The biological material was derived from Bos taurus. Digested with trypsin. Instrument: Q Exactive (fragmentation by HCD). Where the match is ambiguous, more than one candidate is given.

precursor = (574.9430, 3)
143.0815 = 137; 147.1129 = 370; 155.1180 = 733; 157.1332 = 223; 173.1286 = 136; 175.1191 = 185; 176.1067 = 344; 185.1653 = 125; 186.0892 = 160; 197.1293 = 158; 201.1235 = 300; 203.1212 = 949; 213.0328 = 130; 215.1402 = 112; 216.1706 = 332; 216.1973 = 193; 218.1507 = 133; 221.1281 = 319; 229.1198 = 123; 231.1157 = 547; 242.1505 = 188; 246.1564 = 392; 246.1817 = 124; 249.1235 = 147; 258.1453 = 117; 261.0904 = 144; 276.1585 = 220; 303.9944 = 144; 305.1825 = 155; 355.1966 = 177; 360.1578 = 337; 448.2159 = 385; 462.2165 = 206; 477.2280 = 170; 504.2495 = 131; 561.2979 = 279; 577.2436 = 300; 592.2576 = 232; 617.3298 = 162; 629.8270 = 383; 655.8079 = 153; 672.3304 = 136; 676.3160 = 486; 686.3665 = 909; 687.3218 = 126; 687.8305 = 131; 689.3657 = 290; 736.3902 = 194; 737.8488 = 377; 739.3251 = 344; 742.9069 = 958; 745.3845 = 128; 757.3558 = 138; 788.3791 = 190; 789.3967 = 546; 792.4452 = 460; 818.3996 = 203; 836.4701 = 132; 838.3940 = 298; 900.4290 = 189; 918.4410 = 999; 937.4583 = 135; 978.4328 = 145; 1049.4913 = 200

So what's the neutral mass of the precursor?
The m/z less the proton mass (1.00728), all multiplied by 3, is 1721.807 Da.

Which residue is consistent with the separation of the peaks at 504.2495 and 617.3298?
A residue mass of 113.0841, that of leucine or isoleucine (L/I), matches the observed gap of 113.0803.

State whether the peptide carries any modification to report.
Yes, list oxidation on M1 and carbamidomethylation on C7.

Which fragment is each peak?
175.1191 y1; 246.1564 y2; 448.2159 y4; 561.2979 y5; 689.3657 y6; 818.3996 y7; 978.4328 y8; 504.2495 b4; 617.3298 b5; 745.3845 b6; 672.3304 y6-NH3

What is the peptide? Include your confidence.
M[Oxidation]KLDIQC[Carbamidomethyl]EQLSDAR
Probability correct: 99%
Apparently also in the isolation window: VMEIVDADEK, charge 2, m/z 574.78; its peaks: 147.1129 y1; 231.1157 b2; 360.1578 b3; 462.2165 y4; 577.2436 y5; 676.3160 y6; 789.3967 y7; 918.4410 y8